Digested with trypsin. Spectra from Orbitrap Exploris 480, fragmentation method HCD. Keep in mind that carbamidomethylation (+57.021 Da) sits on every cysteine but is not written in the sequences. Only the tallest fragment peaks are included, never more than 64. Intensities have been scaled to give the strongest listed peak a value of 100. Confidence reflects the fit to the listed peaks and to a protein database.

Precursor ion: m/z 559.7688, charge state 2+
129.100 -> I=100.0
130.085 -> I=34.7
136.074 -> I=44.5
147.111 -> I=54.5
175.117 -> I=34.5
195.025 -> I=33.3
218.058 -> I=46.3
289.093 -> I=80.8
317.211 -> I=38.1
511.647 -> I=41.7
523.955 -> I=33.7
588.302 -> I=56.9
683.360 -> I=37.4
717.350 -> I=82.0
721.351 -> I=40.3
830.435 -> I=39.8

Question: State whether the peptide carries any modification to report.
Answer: No, none to report.

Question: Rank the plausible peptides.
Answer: CGALEGDQIR, 0.99

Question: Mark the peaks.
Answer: 175.117 y1, 218.058 b2, 289.093 b3, 588.302 y5, 717.350 y6, 830.435 y7